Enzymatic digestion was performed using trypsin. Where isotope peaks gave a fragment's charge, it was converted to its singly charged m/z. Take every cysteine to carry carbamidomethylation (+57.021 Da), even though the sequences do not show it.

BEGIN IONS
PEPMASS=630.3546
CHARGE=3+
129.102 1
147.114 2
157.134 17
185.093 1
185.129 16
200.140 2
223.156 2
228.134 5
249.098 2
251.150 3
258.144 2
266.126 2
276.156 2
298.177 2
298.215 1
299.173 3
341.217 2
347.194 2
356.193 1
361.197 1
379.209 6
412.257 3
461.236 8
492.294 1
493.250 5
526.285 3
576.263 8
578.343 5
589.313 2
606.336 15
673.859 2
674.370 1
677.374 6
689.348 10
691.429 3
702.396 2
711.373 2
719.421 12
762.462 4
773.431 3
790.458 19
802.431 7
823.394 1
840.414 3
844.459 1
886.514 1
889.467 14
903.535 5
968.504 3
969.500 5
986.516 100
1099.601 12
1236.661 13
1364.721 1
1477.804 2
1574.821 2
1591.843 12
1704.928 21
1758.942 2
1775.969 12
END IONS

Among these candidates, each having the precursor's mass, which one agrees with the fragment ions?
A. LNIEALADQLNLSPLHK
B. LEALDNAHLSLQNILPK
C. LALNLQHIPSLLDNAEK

C, peptide LALNLQHIPSLLDNAEK. Matched b and y fragment ions: 5 for A, 3 for B and 21 for C.

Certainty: 0.99
Matched peaks:
129.102,y1-18
147.114,y1
157.134,a2
185.093,int PS
185.129,b2
200.140,int LN-28
223.156,int HI-28
228.134,int LN
251.150,int HI
258.144,y2-18
266.126,int QH
276.156,y2
298.177,int IPS
298.215,b3
299.173,int ALN
341.217,int LNL
347.194,y3
356.193,int NLQ
379.209,int LQH
412.257,b4
461.236,y4
492.294,int LQHI
493.250,int NLQH
526.285,int PSLLD
576.263,y5
673.859,y12-18^2
689.348,y6
762.462,a7
773.431,b7-17
790.458,b7
802.431,y7
844.459,y15-17^2
886.514,b8-17
889.467,y8
903.535,b8
968.504,y9-18
986.516,y9
1099.601,y10
1236.661,y11
1364.721,y12
1477.804,y13
1574.821,y14-17
1591.843,y14
1704.928,y15
1758.942,y16-17
1775.969,y16